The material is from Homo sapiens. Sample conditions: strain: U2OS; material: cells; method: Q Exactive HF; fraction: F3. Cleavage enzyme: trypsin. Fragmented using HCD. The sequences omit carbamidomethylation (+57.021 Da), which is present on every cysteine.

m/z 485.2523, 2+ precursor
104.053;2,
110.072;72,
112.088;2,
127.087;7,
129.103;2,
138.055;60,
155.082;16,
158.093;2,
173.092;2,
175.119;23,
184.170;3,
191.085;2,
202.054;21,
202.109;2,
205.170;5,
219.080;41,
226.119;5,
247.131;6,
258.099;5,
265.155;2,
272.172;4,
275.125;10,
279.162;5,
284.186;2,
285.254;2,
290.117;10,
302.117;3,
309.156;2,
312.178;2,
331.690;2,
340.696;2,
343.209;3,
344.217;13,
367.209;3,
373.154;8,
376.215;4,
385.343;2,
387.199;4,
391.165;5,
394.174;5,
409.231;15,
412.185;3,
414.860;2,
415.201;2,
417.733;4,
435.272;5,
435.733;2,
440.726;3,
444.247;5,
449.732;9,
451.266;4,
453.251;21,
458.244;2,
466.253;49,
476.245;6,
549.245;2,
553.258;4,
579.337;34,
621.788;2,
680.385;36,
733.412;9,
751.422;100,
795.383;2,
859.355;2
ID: AM[+15.9949]ATLGPHR
Match probability: 99%
Modifications: oxidation on M2 | Formula: C40H68N14O12S | Calculated mass: 968.4862 Da | Explained intensity: 71% | Bonds covered: 8 of 8 | Measured neutral mass: 968.490 Da
Identified fragments: 751.422 y7; 110.072 imm(H); 466.253 y4; 219.080 b2; 680.385 y6; 579.337 y5; 175.119 y1; 453.251 p-CH4SO 2+; 155.082 b2-CH4SO; 409.231 y3; 290.117 b3; 449.732 y8 2+; 733.412 y7-H2O; 373.154 b4-H2O; 476.245 p-H2O 2+; 391.165 b4; 226.119 b3-CH4SO; 417.733 y8-CH4SO 2+; 376.215 y7 2+; 440.726 y8-H2O 2+; 367.209 y7-H2O 2+; 173.092 internal AT; 340.696 y6 2+; 191.085 a2; 112.088 imm(R-NH3); 795.383 b8; 331.690 y6-H2O 2+; 104.053 imm(M); 312.178 y2; 158.093 y1-NH3